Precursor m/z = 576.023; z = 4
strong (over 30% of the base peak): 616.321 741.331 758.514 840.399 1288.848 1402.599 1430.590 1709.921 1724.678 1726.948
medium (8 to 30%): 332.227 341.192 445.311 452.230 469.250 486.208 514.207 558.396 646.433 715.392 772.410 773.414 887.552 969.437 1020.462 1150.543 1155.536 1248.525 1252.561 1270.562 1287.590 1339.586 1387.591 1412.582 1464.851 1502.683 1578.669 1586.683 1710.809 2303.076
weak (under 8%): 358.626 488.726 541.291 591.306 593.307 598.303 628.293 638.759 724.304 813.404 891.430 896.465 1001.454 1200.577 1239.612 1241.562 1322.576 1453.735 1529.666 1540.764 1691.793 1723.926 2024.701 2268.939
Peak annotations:
m/z 341.19: y3 +HGK
m/z 469.25: y4 +Q
m/z 616.32: y5 +F
m/z 715.39: y6 +V
m/z 772.41: y7 +G
m/z 1020.46: b11
m/z 1270.56: b13 +YS
m/z 1430.59: b14 +C[Carbamidomethyl]
m/z 1529.67: b15 +V
m/z 1586.68: b16 +G
m/z 452.23: y4-17
m/z 1252.56: b13-18
m/z 1412.58: b14-18
m/z 1402.60: a14
Sequence: GPAVGIDLGTTYSC[Carbamidomethyl]VGVFQHGK and a calcium ion in place of two protons (+37.947 Da), position not fixed by the fragments
Estimated probability: 40%
Other contenders: other (60%)

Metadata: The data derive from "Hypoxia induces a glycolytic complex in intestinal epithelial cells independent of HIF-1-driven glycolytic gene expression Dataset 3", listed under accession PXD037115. Derived from Homo sapiens. Experimental condition: strain: Caco-2; material: cells. The proteins were cleaved with trypsin. Analysis was carried out on Q Exactive. Peaks come from MaxQuant's processed lists, in which most multiply charged fragments are given as 1+.